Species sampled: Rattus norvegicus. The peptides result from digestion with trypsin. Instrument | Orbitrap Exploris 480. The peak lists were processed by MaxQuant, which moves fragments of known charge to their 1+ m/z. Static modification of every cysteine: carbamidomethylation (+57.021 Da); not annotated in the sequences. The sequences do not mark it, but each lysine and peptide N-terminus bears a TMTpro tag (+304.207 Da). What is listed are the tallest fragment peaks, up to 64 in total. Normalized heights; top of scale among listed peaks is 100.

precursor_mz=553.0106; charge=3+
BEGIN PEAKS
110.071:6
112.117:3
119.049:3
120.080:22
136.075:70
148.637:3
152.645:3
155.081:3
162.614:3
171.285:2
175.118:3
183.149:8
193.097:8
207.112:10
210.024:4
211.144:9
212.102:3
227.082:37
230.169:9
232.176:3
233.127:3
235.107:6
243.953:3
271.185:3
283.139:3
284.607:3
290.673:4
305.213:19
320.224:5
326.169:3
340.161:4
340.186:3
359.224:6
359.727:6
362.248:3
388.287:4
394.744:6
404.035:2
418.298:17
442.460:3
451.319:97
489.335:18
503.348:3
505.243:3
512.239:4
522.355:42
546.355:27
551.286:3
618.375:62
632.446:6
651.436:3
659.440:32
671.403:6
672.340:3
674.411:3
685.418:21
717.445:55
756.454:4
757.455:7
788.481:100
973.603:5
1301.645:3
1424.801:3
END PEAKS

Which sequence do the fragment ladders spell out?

The precursor appears at m/z 553.0106 with charge 3+; its neutral mass is 1656.010 Da.

y ladder, read from the C-terminal end, beginning with water plus a proton (19.018):
y1 451.319: +432.301 = K(+304.21)
y2 522.355: +71.036 = A
y3 685.418: +163.063 = Y
y4 756.454: +71.036 = A
From the last y ion to the whole peptide (MH+): 900.56 = unidentified residues

b series, reading in from the N-terminus, initial value a proton (1.007):
b1 418.298: +417.291 = L/I with the terminal +304.21
b2 489.335: +71.037 = A
b3 618.375: +129.040 = E
b4 717.445: +99.070 = V
b5 788.481: +71.036 = A

Between the cleavages of b 788.481 and y 756.454, by the precursor mass: 113.09 = L/I

Sequence matched: LAEVALAYAK (theoretical mass 1656.011 Da). The steps do not tell L from I, so the letters chosen there are not shown by the ladders.

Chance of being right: 99%
Assigned peaks:
136.075,immonium Y
207.112,internal AY-CO
235.107,internal AY
305.213,whole tag
418.298,b(1)
451.319,y(1)
489.335,b(2)
522.355,y(2)
618.375,b(3)
685.418,y(3)
717.445,b(4)
756.454,y(4)
788.481,b(5)